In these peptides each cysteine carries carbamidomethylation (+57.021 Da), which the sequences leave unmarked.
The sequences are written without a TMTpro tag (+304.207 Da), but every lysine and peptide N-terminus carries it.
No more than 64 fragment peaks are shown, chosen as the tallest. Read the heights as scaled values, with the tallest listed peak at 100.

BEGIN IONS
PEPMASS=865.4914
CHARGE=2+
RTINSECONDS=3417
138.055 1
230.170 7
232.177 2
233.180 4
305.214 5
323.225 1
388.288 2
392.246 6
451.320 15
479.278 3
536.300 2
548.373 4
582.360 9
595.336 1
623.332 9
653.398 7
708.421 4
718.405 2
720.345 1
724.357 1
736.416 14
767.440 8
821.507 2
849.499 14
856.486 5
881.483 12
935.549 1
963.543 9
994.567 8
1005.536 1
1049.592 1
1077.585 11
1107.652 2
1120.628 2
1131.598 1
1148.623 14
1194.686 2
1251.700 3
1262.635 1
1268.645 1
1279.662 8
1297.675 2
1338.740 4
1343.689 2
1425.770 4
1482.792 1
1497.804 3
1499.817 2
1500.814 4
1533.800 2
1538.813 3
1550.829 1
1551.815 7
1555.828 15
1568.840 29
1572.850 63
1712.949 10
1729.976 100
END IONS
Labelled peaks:
451.32 → y1 +K
582.36 → y2 +M
653.40 → y3 +A
767.44 → y4 +N
881.48 → y5 +N
994.57 → y6 +L
1107.65 → y7 +L
1194.69 → y8 +S
1251.70 → y9 +G
1338.74 → y10 +S
392.25 → b1 +S
479.28 → b2 +S
536.30 → b3 +G
623.33 → b4 +S
736.42 → b5 +L
849.50 → b6 +L
963.54 → b7 +N
1077.59 → b8 +N
1148.62 → b9 +A
1279.66 → b10 +M
718.41 → b5-H2O
1131.60 → b9-NH3
1262.64 → b10-NH3
595.34 → a4
708.42 → a5
821.51 → a6
935.55 → a7
1049.59 → a8
1120.63 → a9
856.49 → precursor-H2O++
1729.98 → precursor
305.21 → tag ion
Best match: SSGSLLNNAMK
Probability: 0.99
PTMs: only the fixed ones
Theoretical neutral mass: 1728.9690 Da
Mass error: -0.4 ppm
Matched intensity: 62%
Precursor neutral mass: 1728.968 Da
Order not fixed by the main ion series: none

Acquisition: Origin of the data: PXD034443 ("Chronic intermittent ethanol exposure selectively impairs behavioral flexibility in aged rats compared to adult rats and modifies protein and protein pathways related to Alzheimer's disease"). Sample source (organism): Rattus norvegicus. Experimental condition: material: hippocampus; time: aged (70 weeks old at start); tmt mix: ethanol gavage and water gavage rats; fraction: 12. Digestion of the proteins employed trypsin. The experiment used Q Exactive HF as its mass spectrometer.